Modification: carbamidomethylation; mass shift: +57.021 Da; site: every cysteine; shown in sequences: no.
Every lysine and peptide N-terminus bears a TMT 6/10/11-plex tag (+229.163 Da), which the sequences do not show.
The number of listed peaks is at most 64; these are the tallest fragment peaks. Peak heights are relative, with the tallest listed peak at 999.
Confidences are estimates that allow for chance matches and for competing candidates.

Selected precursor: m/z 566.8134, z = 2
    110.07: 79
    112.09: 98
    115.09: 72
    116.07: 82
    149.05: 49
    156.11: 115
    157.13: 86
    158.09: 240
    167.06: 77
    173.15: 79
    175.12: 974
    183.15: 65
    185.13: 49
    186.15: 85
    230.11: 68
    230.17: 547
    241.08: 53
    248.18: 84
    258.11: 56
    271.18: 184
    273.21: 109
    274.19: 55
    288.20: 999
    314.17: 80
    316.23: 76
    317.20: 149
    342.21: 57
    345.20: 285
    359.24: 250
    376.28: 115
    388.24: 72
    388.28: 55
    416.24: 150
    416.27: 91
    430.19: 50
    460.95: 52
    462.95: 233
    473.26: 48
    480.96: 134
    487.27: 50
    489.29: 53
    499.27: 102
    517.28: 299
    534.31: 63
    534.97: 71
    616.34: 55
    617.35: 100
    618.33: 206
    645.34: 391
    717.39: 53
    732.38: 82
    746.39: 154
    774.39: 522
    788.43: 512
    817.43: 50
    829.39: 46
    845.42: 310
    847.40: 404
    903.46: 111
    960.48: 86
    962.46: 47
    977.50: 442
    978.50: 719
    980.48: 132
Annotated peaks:
y(1) 175.12
y(2) 288.20
y(3) 359.24
y(5) 616.34
y(6) 717.39
y(7) 788.43
b(1) 345.20
b(2) 416.24
b(3) 517.28
b(4) 645.34
b(5) 774.39
b(6) 845.42
y(1)-NH3 158.09
y(2)-NH3 271.18
y(3)-NH3 342.21
b(3)-H2O 499.27
a(1) 317.20
a(2) 388.24
a(3) 489.29
a(4) 617.35
a(5) 746.39
a(6) 817.43
int AL-CO 157.13
int AL 185.13
int TQ 230.11
int QE 258.11
int EAL 314.17
int ATQE 430.19
imm R-NH3 112.09
tag ion 230.17
Hits:
#1 N(deam)ATQEALR (99%)
Mods: deamidation on N1
Chemical formula: C44[13C]4H82N13[15N]O17
Bonds covered: 7 of 7
Organism: Mus musculus
Neutral mass: 1131.612 Da

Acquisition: Origin (species): Mus musculus. Experimental condition: strain: C57BL/6J; material: pancreatic islets.